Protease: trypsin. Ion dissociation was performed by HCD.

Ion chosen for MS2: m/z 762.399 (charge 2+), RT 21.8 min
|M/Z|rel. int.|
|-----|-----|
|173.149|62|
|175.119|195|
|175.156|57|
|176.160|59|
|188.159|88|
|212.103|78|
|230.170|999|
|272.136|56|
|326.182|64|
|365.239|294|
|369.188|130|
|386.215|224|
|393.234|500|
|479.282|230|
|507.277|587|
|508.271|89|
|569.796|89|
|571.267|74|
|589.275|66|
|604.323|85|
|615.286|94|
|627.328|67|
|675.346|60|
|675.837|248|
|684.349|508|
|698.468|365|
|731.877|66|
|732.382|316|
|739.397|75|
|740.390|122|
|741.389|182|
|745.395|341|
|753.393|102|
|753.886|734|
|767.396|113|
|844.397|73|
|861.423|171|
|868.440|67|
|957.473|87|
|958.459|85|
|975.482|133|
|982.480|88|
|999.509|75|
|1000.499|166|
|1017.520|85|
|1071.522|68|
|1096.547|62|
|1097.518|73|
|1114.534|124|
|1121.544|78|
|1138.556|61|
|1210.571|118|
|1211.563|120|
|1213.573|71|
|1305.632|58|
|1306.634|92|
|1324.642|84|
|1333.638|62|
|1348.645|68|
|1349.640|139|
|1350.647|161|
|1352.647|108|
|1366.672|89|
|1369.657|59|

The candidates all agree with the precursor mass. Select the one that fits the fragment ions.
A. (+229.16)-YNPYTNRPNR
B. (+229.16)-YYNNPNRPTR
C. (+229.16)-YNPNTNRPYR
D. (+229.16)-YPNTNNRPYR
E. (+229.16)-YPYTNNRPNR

The peptide is (+229.16)-YNPYTNRPNR (A). Ion types: b and y; matched: 11 for A, 3 for B, 6 for C, 4 for D and 7 for E.

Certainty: 0.99
What each peak is: 175.119 y1 | 212.103 int(NP) | 230.170 whole tag | 272.136 y2-NH3 | 365.239 a1 | 369.188 y3-NH3 | 386.215 y3 | 393.234 b1 | 479.282 a2 | 507.277 b2 | 569.796 b7++ | 604.323 b3 | 675.346 b9++ | 739.397 y6-H2O | 753.393 precursor-H2O++ | 753.886 precursor-NH3++ | 767.396 b4 | 868.440 b5 | 982.480 b6 | 999.509 y8-H2O | 1000.499 y8-NH3 | 1017.520 y8 | 1114.534 y9-NH3